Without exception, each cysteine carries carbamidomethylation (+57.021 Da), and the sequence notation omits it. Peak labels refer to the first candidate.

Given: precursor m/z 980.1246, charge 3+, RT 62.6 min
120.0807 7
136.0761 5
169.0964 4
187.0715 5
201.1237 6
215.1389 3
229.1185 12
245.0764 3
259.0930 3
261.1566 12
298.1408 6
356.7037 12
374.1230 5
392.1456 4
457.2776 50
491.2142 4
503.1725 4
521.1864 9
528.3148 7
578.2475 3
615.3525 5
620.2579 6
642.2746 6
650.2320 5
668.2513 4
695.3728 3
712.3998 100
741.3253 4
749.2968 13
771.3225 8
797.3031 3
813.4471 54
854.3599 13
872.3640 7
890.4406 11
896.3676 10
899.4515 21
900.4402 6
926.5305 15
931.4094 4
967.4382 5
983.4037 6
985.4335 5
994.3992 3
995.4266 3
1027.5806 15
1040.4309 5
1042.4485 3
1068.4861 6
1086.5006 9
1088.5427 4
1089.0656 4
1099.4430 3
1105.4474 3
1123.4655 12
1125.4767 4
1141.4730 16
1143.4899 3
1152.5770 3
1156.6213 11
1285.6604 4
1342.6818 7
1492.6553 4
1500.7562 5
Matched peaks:
imm(F)	120.0807
int(PA)	169.0964
int(EG)	187.0715
a2+	201.1237
int(TL)	215.1389
b2+	229.1185
int(DE)	245.0764
int(EE)	259.0930
y2+	261.1566
int(PAE)	298.1408
y7++	356.7037
int(DEE)	374.1230
int(EFD)	392.1456
y4+	457.2776
b4+	491.2142
int(EFDE)	521.1864
y5+	528.3148
y6+	615.3525
b5+	620.2579
y7-NH3+	695.3728
y7+	712.3998
b6+	749.2968
y8+	813.4471
y18-H2O++	890.4406
b7+	896.3676
y18++	899.4515
y9+	926.5305
b8+	983.4037
y10+	1027.5806
b9+	1040.4309
b10-H2O+	1123.4655
b10+	1141.4730
y11+	1156.6213
y12+	1285.6604
y13+	1342.6818
y15+	1500.7562
Call: VEFDEEFSGTPAEGTGEETLTPSAPVNK
Match confidence: 99%
Modifications: none
Molecular formula: C127H192N30O50
Calculated mass: 2937.3404 Da
Explained intensity: 78%
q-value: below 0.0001
Neutral mass: 2937.352 Da

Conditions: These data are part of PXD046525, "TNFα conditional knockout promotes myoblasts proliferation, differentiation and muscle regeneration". Source species: Mus musculus. Digestion was done with trypsin. Instrument: Orbitrap Exploris 480; fragmentation: HCD.